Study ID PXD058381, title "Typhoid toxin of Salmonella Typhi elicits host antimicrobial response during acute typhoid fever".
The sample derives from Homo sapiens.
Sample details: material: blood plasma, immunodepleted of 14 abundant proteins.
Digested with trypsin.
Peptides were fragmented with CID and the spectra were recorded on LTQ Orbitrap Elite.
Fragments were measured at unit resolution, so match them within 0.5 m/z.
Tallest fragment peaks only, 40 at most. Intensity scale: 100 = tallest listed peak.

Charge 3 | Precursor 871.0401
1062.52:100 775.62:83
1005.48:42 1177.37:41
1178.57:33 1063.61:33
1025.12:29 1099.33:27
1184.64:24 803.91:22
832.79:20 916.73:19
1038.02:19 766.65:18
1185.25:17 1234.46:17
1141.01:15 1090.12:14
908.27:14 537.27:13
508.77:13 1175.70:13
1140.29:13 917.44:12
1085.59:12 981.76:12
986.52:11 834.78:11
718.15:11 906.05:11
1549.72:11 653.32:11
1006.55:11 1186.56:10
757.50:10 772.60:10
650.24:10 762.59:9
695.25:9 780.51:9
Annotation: 537.27 is y4, 650.24 is y5, 1005.48 is y8, 1062.52 is y9, 1177.37 is y10, 1025.12 is y18²⁺, 1184.64 is y21²⁺, 832.79 is y22³⁺, 917.44 is b8, 1234.46 is b11, 718.15 is b13²⁺, 1549.72 is b14, 775.62 is b14²⁺, 803.91 is b15²⁺, 981.76 is b18²⁺, 1038.02 is b19²⁺, 1175.70 is y21-H2O²⁺, 766.65 is y20³⁺ or b14-H2O²⁺, 916.73 is y16²⁺ or b17²⁺, 1006.55 is y8 13C, 1063.61 is y9 13C, 1178.57 is y10 13C
Potential peptides:
1) DKATFGC[+57.0215]HD[-18.0106]GYSLDGPEEIEC[+57.0215]TK (confidence 0.70)
2) DKATFGC[+57.0215]HDGYS[-18.0106]LDGPEEIEC[+57.0215]TK (confidence 0.10)
Positional isomers that this scan does not fully resolve.
Observed mass: 2610.098 Da